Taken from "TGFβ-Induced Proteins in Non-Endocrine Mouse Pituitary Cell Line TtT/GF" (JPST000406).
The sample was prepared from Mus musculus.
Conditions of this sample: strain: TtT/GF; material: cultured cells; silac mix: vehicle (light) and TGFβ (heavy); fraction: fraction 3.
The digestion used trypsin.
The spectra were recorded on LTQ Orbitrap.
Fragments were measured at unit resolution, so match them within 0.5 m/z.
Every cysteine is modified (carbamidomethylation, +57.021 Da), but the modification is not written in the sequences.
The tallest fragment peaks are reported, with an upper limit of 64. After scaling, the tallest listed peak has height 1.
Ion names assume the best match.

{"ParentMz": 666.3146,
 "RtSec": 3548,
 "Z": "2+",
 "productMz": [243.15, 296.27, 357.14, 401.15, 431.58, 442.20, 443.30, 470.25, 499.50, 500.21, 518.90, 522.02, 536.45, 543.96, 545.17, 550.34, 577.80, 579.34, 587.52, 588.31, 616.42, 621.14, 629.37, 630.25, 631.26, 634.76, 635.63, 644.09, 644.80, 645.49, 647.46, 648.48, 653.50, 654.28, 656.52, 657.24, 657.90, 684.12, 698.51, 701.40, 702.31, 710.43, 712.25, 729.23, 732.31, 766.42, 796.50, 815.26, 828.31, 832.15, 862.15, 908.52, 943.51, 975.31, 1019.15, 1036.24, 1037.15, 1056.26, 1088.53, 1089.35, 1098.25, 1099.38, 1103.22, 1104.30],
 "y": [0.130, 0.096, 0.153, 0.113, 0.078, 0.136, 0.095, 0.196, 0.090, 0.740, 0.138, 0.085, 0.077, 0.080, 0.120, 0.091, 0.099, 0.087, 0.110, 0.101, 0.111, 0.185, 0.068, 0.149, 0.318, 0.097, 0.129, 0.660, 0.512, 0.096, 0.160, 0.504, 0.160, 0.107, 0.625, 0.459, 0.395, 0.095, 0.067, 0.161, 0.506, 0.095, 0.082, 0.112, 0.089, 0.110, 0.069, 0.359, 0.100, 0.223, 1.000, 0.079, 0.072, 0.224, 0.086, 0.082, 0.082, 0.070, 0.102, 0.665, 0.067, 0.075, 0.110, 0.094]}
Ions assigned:
mz,ion
296.27,y2
500.21,y4
631.26,y5
702.31,y6
862.15,y7
431.58,y7^2
975.31,y8
1089.35,y9
545.17,y9^2
243.15,b2
357.14,b3
470.25,b4
630.25,b5
701.40,b6
536.45,y9-H2O^2
815.26,b7-NH3
442.20,a4
657.24,precursor-H2O^2
Sequences that fit:
- IENLCAMGFDR[Label:13C(6)]: 99%
Formula: C49[13C]6H88N16O18S2
Precursor error: +3.1 ppm
Matched intensity: 45%
Bond coverage: 7 of 10
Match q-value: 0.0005
Protein match: Ubiquitin-conjugating enzyme E2 K (Ube2k, P61087)
Precursor neutral mass: 1330.615 Da
Order not shown by the fragments: I1-E2, G8-F9, D10-R11